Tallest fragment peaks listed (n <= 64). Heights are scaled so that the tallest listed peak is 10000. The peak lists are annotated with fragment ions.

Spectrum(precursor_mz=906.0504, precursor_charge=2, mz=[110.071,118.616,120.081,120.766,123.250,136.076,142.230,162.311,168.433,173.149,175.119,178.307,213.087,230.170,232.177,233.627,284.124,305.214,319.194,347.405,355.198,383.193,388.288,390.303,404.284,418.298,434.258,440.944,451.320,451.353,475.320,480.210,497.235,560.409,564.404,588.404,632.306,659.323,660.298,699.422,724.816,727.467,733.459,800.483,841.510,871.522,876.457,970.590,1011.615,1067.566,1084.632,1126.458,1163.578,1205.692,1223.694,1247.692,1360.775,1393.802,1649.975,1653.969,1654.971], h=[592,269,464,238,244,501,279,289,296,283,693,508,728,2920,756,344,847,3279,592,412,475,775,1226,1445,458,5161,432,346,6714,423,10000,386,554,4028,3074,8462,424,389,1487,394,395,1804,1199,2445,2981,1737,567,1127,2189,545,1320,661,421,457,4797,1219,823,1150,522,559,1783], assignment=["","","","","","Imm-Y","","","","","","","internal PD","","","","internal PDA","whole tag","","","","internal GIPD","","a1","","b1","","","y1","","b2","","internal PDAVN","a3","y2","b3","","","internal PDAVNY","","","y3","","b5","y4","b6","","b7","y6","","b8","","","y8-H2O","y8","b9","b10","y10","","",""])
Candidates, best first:
1. [TMTpro]-LGIPDAVNYIK[TMTpro] (confidence 99%)
Mods: a TMTpro tag on the N-terminus and a TMTpro tag on K11
Molecular formula: C72[13C]14H141N15[15N]4O22
Theoretical neutral mass: 1810.0850 Da
Error: +0.7 ppm
Intensity explained: 77%
Backbone bonds with an ion: 9 of 10
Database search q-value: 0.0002
Neutral mass: 1810.086 Da
Residues the ladder does not order: P4-D5

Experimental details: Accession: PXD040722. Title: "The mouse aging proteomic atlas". Origin (species): Mus musculus. Sample conditions: strain: C57BL/6J; genotype: wild type; mixed in run: ages 6, 15, 24 and 30 months. Peptides were produced with trypsin as the protease. The spectra were recorded on Orbitrap Fusion Lumos.